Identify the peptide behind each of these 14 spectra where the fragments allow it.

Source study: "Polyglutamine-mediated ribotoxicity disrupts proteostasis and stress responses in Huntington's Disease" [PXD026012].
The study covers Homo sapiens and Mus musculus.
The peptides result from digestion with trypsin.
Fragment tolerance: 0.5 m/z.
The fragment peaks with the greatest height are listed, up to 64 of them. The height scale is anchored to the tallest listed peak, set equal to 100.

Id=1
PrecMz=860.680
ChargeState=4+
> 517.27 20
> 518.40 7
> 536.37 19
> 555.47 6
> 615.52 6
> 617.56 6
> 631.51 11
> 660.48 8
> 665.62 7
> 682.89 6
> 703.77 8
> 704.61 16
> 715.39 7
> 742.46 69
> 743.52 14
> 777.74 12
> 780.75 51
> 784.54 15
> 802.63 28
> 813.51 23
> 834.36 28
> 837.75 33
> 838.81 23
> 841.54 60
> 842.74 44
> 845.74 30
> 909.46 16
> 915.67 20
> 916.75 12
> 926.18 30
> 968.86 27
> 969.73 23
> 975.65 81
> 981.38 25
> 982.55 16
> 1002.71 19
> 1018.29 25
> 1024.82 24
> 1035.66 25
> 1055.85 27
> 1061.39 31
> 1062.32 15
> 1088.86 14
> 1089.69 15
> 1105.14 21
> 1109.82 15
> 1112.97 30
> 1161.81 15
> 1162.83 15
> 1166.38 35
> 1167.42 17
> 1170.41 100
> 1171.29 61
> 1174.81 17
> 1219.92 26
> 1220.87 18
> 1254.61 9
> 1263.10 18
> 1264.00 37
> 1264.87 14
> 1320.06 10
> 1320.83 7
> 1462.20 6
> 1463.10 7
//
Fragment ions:
- 517.27: b5
- 536.37: y4
- 555.47: y9++
- 660.48: y11++
- 703.77: y12++
- 715.39: b7
- 742.46: y18+++
- 777.74: y13++ or b21+++
- 780.75: y19+++
- 802.63: b8
- 813.51: y20+++
- 909.46: y23+++
- 915.67: b9
- 916.75: b9 isotope
- 926.18: y15++
- 975.65: y16++
- 981.38: y8
- 982.55: y8 isotope
- 1002.71: b10
- 1055.85: y17++
- 1061.39: b19++
- 1109.82: b20++ or y9
- 1112.97: y18++
- 1166.38: b21++
- 1170.41: y19++
- 1219.92: y20++
- 1263.10: y21++
- 1462.20: y25++
Candidate peptides: {"KGIAFPTSISVNN[Deamidated]C[Carbamidomethyl]VC[Carbamidomethyl]HFSPLKSDQDYILK": "70%", "KGIAFPTSISVN[Deamidated]NC[Carbamidomethyl]VC[Carbamidomethyl]HFSPLKSDQDYILK": "20%"}

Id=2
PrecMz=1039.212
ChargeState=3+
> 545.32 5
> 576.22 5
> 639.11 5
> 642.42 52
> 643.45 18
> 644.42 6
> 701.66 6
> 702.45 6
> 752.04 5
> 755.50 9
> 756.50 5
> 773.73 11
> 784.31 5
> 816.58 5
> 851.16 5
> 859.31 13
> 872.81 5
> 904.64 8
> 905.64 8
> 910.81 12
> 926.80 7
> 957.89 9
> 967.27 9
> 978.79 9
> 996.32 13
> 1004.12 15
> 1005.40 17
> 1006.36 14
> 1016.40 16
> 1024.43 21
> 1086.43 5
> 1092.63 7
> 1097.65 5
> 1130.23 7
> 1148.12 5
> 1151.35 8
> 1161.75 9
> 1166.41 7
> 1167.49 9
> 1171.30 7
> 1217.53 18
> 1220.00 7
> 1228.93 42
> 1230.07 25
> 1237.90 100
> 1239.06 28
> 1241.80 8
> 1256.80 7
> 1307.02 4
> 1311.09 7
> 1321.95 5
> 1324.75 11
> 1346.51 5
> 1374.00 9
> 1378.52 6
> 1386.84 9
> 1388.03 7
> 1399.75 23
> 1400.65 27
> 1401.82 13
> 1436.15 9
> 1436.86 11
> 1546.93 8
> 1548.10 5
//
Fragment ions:
- 545.32: y4
- 642.42: y5
- 643.45: y5 isotope
- 755.50: y6
- 756.50: y6 isotope
- 859.31: b15++
- 978.79: b18++
- 1016.40: y8
- 1228.93: b23-H2O++
- 1237.90: b23++
- 1378.52: b26++
- 1399.75: y13
- 1546.93: y14
- 1548.10: y14 isotope
Candidate peptides: {"[Carbamyl]-GTKPFKPLEQLMGVFPAASGNFLPPSWR": "35%", "something else": "65%"}

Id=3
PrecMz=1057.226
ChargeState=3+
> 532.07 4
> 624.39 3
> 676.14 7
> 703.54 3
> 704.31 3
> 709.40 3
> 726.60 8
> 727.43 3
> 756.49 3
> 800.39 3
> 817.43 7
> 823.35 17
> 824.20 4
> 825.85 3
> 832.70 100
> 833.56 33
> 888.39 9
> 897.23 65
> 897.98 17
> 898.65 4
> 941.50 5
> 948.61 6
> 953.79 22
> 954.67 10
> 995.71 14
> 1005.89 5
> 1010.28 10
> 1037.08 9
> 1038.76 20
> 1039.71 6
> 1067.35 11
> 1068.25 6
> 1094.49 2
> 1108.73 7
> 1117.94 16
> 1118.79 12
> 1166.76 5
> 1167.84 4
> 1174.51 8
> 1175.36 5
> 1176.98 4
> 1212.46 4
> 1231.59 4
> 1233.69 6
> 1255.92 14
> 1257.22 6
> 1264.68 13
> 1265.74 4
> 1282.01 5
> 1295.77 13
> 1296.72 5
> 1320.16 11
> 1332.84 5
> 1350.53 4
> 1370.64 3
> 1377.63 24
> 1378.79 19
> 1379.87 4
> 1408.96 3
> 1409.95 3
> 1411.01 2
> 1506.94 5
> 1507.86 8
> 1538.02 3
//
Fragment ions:
- 532.07: b4
- 726.60: y13++
- 823.35: b6
- 824.20: b6 isotope
- 832.70: y15++
- 888.39: y16-NH3++ or y16-H2O++
- 897.23: y16++
- 941.50: y8
- 953.79: y17++
- 1010.28: y18++
- 1038.76: y19++
- 1067.35: y20++
- 1094.49: b9
- 1117.94: y21++
- 1174.51: y22++
- 1255.92: y23++
- 1264.68: b11
- 1265.74: b11 isotope
- 1320.16: y24++
- 1377.63: b12 or b25++
Candidate peptides: {"[Carbamyl]-FLEVQYLTGGLIEPDTPGRVPLDEALQR": "40%", "something else": "60%"}

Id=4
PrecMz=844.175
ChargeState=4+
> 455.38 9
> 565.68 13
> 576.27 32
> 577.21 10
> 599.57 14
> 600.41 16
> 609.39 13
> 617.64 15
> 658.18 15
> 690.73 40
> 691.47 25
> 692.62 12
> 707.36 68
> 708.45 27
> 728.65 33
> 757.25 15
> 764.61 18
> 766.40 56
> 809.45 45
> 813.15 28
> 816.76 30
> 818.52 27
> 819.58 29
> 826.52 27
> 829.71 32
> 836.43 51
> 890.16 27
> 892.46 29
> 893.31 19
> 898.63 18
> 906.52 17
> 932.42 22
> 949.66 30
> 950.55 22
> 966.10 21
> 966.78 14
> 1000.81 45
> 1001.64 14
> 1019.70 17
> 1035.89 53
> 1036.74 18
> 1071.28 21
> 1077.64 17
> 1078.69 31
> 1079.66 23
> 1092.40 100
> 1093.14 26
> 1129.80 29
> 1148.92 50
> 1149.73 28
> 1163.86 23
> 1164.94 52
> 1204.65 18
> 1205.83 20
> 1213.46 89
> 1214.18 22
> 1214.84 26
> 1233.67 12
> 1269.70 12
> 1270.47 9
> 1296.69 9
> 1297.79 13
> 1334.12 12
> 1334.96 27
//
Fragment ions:
- 455.38: b8++
- 576.27: y5
- 577.21: y5 isotope
- 707.36: y6
- 708.45: y6 isotope
- 728.65: b20+++
- 766.40: b21+++
- 809.45: b22+++
- 836.43: y7
- 892.46: b16++ or b8-NH3
- 949.66: y8
- 950.55: y8 isotope
- 1035.89: b19++
- 1078.69: y9
- 1079.66: y9 isotope
- 1092.40: b20++
- 1148.92: b21++
- 1213.46: b22++
- 1269.70: b23++
- 1334.12: b24++
Candidate peptides: {"[Carbamyl]-IVKPNGEKPDEFESGISQALLELEMNSDLK": "15%", "IVKPNGEK[Carbamyl]PDEFESGISQALLELEMNSDLK": "15%", "IVK[Carbamyl]PNGEKPDEFESGISQALLELEMNSDLK": "5%", "something else": "65%"}

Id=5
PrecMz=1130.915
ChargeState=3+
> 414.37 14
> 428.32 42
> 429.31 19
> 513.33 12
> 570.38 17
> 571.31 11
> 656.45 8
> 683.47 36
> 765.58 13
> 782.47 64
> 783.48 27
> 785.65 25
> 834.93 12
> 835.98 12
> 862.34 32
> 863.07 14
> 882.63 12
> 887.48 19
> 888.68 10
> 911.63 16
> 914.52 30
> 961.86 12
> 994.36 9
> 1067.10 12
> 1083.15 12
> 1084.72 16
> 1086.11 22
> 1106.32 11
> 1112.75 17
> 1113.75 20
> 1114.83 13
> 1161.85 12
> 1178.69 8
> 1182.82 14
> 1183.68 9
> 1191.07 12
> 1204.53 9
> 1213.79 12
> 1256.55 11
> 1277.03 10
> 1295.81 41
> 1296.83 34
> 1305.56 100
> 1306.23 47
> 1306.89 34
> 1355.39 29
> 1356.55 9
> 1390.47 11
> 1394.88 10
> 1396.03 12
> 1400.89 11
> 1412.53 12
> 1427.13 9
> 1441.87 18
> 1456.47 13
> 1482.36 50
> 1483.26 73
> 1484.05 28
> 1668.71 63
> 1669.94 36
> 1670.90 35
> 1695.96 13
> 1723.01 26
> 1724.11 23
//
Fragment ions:
- 414.37: b3
- 428.32: y4
- 513.33: b4
- 570.38: b5
- 656.45: y6
- 683.47: b6
- 782.47: b7
- 783.48: b7 isotope
- 785.65: y7
- 834.93: b17++
- 862.34: y17++
- 911.63: y18++
- 914.52: y8
- 1084.72: y10 or y22++
- 1191.07: y25++
- 1213.79: y11
- 1256.55: y26++
- 1305.56: y27++
- 1441.87: b14
- 1482.36: b30++
- 1668.71: b17
- 1723.01: y17
- 1724.11: y17 isotope
Candidate peptides: {"[Carbamidomethyl]-IQDVGLVPMGGVMSGAVPAAAAQEAVEEDIPIAK": "75%", "something else": "25%"}

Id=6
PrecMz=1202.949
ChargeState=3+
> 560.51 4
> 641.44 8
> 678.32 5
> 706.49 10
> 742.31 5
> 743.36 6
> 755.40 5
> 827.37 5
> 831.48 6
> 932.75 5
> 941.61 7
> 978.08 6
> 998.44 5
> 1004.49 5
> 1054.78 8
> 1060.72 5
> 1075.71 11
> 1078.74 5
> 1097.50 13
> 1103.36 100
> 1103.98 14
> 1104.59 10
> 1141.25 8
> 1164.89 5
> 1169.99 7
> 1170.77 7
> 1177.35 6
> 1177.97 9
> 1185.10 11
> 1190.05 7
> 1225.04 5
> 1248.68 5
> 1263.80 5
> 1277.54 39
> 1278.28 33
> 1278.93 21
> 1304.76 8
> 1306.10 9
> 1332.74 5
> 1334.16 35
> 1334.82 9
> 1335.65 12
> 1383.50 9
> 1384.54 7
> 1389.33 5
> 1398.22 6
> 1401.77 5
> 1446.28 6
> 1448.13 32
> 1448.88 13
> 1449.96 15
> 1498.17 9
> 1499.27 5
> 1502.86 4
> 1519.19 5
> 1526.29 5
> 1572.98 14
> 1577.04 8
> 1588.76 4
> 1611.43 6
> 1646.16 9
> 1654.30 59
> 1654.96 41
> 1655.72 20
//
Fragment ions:
- 941.61: b9
- 1103.36: y28+++
- 1177.97: y19++
- 1277.54: y21++
- 1334.16: y22++
- 1383.50: y23++
- 1448.13: y24++
- 1502.86: y12
- 1654.30: y28++
Candidate peptides: {"[Carbamyl]-GSIPTDVEVLPTETEIHNEPFLTLWLTQVER": "30%", "something else": "70%"}

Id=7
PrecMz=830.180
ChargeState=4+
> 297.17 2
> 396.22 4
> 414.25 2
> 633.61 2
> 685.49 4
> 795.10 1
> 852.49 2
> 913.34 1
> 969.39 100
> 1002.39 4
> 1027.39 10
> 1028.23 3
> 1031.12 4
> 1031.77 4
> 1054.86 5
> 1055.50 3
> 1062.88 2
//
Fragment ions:
- 396.22: b4-H2O
- 414.25: b4
- 1027.39: y22++
- 1031.12: y35+++
- 1054.86: y36+++
Candidate peptides: {"[Carbamyl]-LASVPAGGAVAVSAAPGSAAPAAGSAPAAAEEKKDEK": "35%", "something else": "65%"}

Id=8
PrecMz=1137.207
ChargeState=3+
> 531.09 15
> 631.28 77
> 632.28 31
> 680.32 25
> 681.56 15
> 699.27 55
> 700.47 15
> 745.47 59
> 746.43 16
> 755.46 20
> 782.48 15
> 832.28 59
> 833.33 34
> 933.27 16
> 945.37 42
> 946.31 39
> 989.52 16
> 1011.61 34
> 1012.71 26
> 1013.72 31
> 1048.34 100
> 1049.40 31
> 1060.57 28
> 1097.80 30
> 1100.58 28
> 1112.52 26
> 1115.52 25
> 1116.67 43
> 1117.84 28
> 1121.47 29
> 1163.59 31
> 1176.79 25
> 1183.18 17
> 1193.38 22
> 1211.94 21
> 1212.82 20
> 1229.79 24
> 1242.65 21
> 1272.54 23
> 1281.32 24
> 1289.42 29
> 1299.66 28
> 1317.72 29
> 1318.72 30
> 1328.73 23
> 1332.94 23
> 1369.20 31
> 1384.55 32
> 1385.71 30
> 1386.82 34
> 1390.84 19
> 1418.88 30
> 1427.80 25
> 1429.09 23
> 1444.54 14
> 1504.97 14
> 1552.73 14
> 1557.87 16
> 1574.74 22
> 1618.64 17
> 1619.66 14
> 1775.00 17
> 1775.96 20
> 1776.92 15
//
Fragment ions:
- 631.28: y5
- 632.28: y5 isotope
- 745.47: y6
- 746.43: y6 isotope
- 755.46: a7
- 832.28: y7
- 833.33: y7 isotope
- 945.37: y8
- 1163.59: y10
- 1183.18: y20++
- 1272.54: b11
- 1552.73: b27++
- 1618.64: b28++
Candidate peptides: {"QLLSN[Deamidated]PEMMVQIM[Oxidation]ENPFVQSMLSNPDLMR": "25%", "QLLSNPEMMVQ[Deamidated]IM[Oxidation]ENPFVQSMLSNPDLMR": "20%", "QLLSNPEMMVQIM[Oxidation]ENPFVQSMLSNPDLMR at M+1": "15%", "Q[Deamidated]LLSNPEMMVQIM[Oxidation]ENPFVQSMLSNPDLMR": "10%", "something else": "30%"}

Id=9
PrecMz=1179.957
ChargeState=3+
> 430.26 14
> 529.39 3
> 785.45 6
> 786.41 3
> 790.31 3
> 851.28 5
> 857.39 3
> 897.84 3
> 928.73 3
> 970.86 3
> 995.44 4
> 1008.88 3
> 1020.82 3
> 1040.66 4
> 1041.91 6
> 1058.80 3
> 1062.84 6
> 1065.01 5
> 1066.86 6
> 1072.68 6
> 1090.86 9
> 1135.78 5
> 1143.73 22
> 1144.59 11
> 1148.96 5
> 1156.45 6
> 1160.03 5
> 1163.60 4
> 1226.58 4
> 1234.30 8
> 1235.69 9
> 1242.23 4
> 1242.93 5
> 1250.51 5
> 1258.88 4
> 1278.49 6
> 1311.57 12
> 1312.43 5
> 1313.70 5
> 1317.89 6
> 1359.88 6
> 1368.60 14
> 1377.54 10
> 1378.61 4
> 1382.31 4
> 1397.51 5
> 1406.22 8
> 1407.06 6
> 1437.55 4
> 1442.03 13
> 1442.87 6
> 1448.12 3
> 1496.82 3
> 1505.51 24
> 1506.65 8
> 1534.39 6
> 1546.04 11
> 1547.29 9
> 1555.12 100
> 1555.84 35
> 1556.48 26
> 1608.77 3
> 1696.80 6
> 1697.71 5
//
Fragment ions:
- 430.26: y4
- 529.39: y5
- 785.45: y8
- 786.41: y8 isotope
- 1072.68: y11
- 1234.30: y24++
- 1311.57: b24-H2O++
- 1368.60: b25-H2O++ or b25-NH3++
- 1377.54: b25++
- 1406.22: b26++
- 1505.51: b28++
- 1546.04: b29-H2O++
- 1555.12: b29++
Candidate peptides: {"[Carbamyl]-LKASLDRPFTNLESAFYSIVGLSSLGAQVPDAK": "30%", "LK[Carbamyl]ASLDRPFTNLESAFYSIVGLSSLGAQVPDAK": "5%", "something else": "65%"}

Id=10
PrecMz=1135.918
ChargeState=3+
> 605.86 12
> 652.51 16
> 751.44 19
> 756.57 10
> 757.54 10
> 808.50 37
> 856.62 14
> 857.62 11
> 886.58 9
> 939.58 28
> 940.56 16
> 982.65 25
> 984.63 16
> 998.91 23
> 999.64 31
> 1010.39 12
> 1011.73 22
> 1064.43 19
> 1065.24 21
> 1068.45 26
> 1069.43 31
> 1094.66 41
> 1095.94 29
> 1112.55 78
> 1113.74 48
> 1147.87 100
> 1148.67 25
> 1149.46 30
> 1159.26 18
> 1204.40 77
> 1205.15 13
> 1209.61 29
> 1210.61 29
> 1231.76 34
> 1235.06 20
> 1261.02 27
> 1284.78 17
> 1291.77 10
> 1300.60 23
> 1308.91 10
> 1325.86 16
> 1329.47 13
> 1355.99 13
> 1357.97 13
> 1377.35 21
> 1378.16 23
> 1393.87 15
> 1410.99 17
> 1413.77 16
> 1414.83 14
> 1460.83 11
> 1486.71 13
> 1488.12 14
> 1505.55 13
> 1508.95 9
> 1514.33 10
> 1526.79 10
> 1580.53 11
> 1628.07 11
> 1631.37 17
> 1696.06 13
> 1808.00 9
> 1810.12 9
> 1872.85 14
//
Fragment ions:
- 652.51: y6
- 751.44: y7
- 808.50: y8
- 886.58: b8
- 939.58: y9
- 998.91: y20++
- 999.64: b9
- 1010.39: y10
- 1094.66: b10-H2O
- 1112.55: b10
- 1113.74: b10 isotope
- 1147.87: y23++
- 1204.40: y24++
- 1209.61: y12 or b11
- 1261.02: y25++
- 1378.16: b27++
- 1488.12: b29++
- 1514.33: b30-H2O++
- 1526.79: y15
Candidate peptides: {"[Carbamyl]-LAKDSNTILLPSNPGDVTSMVAQAMGVYGALTK": "25%", "LAK[Carbamyl]DSNTILLPSNPGDVTSMVAQAMGVYGALTK": "15%", "something else": "60%"}

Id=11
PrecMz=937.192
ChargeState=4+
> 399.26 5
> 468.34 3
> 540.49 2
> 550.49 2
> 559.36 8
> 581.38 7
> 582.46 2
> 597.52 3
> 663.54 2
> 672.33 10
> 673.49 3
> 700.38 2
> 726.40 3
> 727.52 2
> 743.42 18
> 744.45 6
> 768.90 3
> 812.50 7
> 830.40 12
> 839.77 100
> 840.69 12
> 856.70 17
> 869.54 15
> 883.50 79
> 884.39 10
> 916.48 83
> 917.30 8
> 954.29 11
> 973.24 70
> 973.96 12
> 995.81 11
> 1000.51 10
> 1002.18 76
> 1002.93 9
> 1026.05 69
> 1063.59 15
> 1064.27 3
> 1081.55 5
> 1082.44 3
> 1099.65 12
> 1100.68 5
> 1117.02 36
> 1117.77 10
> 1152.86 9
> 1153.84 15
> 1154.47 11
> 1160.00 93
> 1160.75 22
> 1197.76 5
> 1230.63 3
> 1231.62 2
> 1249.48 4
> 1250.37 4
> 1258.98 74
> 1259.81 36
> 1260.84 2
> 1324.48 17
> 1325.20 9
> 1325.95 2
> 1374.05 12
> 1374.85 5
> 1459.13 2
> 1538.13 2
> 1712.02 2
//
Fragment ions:
- 399.26: b3
- 559.36: b4
- 597.52: y5
- 663.54: y12++
- 672.33: b5
- 673.49: b5 isotope
- 743.42: b6
- 744.45: b6 isotope
- 768.90: y21+++
- 812.50: b7-H2O
- 830.40: b7
- 839.77: y23+++
- 856.70: y15++
- 869.54: b8-H2O
- 883.50: y24+++
- 916.48: y25+++
- 973.24: y27+++
- 995.81: y17++
- 1000.51: b9
- 1002.18: y28+++
- 1063.59: y30+++
- 1081.55: b10-H2O
- 1082.44: b10-H2O isotope
- 1099.65: b10
- 1100.68: b10 isotope
- 1117.02: y31+++
- 1152.86: y21++
- 1153.84: y32-H2O+++
- 1160.00: y32+++
- 1197.76: y11
- 1230.63: b11
- 1231.62: b11 isotope
- 1258.98: y23++
- 1324.48: y24++
- 1374.05: y25++
- 1459.13: y27++
- 1712.02: y15
Candidate peptides: {"[Carbamidomethyl]-VLEC[Carbamidomethyl]LASGIVMPDGSGIYDPC[Carbamidomethyl]EKEATDAIGHLDR": "70%", "something else": "30%"}

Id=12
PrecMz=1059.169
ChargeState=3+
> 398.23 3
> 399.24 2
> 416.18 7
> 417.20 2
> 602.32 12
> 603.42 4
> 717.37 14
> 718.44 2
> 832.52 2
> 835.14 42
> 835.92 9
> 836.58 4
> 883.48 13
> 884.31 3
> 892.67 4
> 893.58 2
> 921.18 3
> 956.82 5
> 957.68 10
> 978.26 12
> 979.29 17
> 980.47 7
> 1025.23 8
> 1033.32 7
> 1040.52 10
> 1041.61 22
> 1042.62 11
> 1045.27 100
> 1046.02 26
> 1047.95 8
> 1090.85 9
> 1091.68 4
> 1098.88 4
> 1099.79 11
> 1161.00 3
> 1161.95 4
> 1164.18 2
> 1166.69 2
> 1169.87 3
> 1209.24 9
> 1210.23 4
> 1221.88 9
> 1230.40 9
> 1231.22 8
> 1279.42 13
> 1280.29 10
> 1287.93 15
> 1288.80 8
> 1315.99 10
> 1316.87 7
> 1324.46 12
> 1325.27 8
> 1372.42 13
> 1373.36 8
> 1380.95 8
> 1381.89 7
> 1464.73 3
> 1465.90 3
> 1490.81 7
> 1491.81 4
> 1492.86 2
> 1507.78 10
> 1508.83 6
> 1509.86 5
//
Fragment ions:
- 602.32: y5
- 603.42: y5 isotope
- 717.37: y6
- 718.44: y6 isotope
- 832.52: y7
- 835.14: y14++
- 883.48: y15-H2O++ or y23+++
- 892.67: y15++
- 956.82: y16++
- 978.26: y26+++
- 979.29: y8
- 980.47: y8 isotope
- 1041.61: b19++
- 1230.40: b22++
- 1287.93: b23++
- 1324.46: y23++
- 1507.78: b14
- 1508.83: b14 isotope
Candidate peptides: {"[Carbamyl]-AEATIPLVPGRDEDFVGRDDFDDADQLR": "30%", "something else": "70%"}

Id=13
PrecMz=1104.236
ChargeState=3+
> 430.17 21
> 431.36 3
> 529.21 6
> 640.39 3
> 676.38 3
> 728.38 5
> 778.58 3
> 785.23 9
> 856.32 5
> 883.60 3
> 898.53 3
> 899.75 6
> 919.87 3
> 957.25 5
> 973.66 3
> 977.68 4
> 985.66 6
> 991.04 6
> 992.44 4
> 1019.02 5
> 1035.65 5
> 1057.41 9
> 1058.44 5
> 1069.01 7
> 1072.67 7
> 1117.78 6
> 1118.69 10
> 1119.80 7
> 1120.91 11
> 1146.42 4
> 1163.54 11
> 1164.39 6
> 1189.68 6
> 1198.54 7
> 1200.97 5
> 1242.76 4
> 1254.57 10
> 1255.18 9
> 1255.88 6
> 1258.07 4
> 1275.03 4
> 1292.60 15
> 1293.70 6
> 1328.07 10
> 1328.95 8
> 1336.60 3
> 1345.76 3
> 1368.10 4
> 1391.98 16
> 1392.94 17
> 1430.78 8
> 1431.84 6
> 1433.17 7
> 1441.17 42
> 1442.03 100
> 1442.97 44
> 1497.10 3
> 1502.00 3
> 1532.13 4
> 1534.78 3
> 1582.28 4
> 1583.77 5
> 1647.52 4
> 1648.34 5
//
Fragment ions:
- 430.17: y4
- 431.36: y4 isotope
- 529.21: y5
- 728.38: y7
- 785.23: y8
- 898.53: y9
- 1072.67: y11
- 1163.54: b21++
- 1242.76: y13
- 1254.57: b23-H2O++
- 1292.60: b24++
- 1328.07: b25++
- 1391.98: b26++
- 1441.17: b27++
Candidate peptides: {"[Carbamidomethyl]-ASLDRPFTNLESAFYSIVGLSSLGAQVPDAK": "35%", "something else": "65%"}

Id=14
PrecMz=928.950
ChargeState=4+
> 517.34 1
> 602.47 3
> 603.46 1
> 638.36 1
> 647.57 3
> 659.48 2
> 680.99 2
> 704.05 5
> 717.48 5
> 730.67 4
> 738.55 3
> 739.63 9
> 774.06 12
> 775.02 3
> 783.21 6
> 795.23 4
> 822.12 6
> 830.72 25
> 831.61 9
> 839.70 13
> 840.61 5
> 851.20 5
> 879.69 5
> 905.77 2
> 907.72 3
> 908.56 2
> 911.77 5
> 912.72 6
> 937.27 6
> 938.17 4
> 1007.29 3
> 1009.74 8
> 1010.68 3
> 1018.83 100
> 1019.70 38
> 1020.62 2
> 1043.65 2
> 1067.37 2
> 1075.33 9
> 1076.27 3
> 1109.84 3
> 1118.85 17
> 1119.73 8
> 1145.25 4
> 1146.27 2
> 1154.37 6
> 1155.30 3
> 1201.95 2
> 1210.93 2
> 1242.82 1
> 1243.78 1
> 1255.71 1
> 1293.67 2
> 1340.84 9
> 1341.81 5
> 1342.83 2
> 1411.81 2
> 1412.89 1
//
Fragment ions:
- 704.05: b12++
- 739.63: b13++
- 774.06: b14-H2O++
- 830.72: b15-H2O++
- 839.70: b15++
- 1009.74: y17-H2O++
- 1018.83: y17++
- 1075.33: y18++
- 1118.85: y19++ or b29+++
- 1293.67: b11
Candidate peptides: {"SVDLHPTEPWMLASLYN[Deamidated]GSVC[Carbamidomethyl]VWNHETQTLVK": "85%", "something else": "15%"}
Matched intensity: 50%; Residues whose order the peaks leave open: S1-M11, Y16-K32